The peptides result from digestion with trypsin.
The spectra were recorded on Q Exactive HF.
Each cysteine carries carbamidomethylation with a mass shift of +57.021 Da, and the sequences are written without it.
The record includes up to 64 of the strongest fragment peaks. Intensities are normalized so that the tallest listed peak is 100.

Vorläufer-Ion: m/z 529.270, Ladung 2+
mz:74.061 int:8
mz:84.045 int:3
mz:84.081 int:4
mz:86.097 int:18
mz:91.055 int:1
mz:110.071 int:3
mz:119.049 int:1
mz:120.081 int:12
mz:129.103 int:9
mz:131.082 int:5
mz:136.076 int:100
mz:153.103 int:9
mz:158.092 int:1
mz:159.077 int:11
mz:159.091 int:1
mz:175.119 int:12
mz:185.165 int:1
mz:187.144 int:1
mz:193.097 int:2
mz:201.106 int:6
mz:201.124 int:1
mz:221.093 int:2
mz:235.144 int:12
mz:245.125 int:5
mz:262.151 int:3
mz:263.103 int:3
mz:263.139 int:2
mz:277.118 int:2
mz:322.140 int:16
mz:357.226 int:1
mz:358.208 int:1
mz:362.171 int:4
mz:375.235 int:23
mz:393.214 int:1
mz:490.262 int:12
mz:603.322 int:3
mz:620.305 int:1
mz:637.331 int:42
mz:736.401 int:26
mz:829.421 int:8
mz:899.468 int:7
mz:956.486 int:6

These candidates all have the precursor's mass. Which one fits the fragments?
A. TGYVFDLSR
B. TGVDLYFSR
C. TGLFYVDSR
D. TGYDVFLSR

Pick A, TGYVFDLSR.

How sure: 99%
Annotation: a(1) (74.06) | imm. L/I (86.10) | imm. F (120.08) | a(2) (131.08) | imm. Y (136.08) | y(1)-NH3 (158.09) | b(2) (159.08) | y(1) (175.12) | internal GY-CO (193.10) | internal LS (201.12) | internal GY (221.09) | internal YV-CO (235.14) | y(2)-NH3 (245.13) | y(2) (262.15) | internal FD (263.10) | internal YV (263.14) | b(3) (322.14) | y(3)-H2O (357.23) | y(3)-NH3 (358.21) | internal VFD (362.17) | y(3) (375.24) | y(4) (490.26) | y(5)-NH3 (620.31) | y(5) (637.33) | y(6) (736.40) | y(7) (899.47) | y(8) (956.49)